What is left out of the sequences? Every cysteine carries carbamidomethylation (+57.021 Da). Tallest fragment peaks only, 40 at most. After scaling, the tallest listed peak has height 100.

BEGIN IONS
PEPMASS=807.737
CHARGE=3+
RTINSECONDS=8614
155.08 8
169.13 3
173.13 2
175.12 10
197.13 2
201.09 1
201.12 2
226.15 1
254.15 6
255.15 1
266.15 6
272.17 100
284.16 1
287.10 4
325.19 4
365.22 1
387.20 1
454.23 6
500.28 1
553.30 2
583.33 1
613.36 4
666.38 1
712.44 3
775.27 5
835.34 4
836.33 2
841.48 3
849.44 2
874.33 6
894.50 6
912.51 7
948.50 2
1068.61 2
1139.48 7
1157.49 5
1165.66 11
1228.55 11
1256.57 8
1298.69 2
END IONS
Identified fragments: 175.12 is y1 +R, 272.17 is y2 +P, 387.20 is y3 +D, 500.28 is y4 +L, 613.36 is y5 +L, 712.44 is y6 +V, 841.48 is y7 +E, 912.51 is y8 +A, 1068.61 is y10 +GV, 1165.66 is y11 +P, 583.33 is y11(2+), 287.10 is b3 +DGN, 775.27 is b7, 874.33 is b8 +V, 1157.49 is b11 +PVS, 1256.57 is b12 +V, 255.15 is y2-NH3, 894.50 is y8-H2O, 1139.48 is b11-H2O, 1228.55 is a12, 155.08 is int PG, 169.13 is int VP-CO, 197.13 is int VP, 201.09 is int AE, 266.15 is int PVS-H2O, 284.16 is int PVS, 325.19 is int PGVA, 454.23 is int PGVAE, 553.30 is int PGVAEV
Proposed peptides:
#1 DGNFGFDVPVSVPGVAEVLLDPR with a sodium ion in place of a proton (+21.982 Da) (unlocalised) (prob. 0.90)
Protein match: Phosphoenolpyruvate carboxykinase (ATP) (pckA, Q5LVJ2) | Taxon: Ruegeria pomeroyi

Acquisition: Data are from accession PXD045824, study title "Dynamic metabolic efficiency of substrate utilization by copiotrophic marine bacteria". Species listed for the study: Alteromonas macleodii and Ruegeria pomeroyi DSS-3. Experimental condition: strain: DSS-3; material: cells; medium: acetate. The proteins underwent trypsin digestion. Note that the instrument was Orbitrap Fusion.